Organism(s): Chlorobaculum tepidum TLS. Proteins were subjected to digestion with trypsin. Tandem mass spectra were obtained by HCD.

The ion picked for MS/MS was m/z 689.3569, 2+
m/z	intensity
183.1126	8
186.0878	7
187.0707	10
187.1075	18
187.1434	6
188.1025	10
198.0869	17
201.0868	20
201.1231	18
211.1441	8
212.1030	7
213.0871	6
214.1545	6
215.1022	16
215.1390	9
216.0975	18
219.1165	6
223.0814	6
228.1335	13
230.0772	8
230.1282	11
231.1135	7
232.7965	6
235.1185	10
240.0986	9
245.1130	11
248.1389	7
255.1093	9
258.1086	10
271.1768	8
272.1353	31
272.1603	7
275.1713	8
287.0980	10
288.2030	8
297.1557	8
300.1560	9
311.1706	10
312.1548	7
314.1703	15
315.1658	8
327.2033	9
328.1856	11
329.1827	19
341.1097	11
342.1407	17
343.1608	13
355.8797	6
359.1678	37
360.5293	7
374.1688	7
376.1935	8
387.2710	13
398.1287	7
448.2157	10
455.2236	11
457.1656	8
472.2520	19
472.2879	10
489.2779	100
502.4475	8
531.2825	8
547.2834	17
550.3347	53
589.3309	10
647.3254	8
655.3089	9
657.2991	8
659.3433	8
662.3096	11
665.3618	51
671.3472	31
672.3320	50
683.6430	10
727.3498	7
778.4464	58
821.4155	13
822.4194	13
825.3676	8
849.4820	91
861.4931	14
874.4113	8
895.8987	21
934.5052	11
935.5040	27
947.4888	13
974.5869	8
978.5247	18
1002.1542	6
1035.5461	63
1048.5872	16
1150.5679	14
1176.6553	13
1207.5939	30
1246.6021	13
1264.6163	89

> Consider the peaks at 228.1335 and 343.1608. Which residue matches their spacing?
For a gap of 115.0273, the match is aspartate (D), with residue mass 115.0269.

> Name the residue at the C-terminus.
Arginine [R].

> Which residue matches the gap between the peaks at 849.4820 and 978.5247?
The step is 129.0427; glutamate (E) has residue mass 129.0426 and matches it.

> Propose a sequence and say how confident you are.
1. IGGDGEAIDYVIR 0.99

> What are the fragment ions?
m/z 228.1335: b3
m/z 230.0772: int. GGD
m/z 240.0986: int. GEA-H2O
m/z 258.1086: int. GEA
m/z 271.1768: y2-NH3
m/z 287.0980: int. GGDG
m/z 288.2030: y2
m/z 300.1560: int. AID
m/z 314.1703: int. EAI
m/z 315.1658: a4
m/z 343.1608: b4
m/z 387.2710: y3
m/z 550.3347: y4
m/z 665.3618: y5
m/z 778.4464: y6
m/z 849.4820: y7
m/z 978.5247: y8
m/z 1035.5461: y9
m/z 1150.5679: y10
m/z 1207.5939: y11
m/z 1246.6021: y12-H2O
m/z 1264.6163: y12

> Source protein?
Aminoglycoside phosphotransferase domain-containing protein (CT0831, Q8KE59), residues 93 to 105.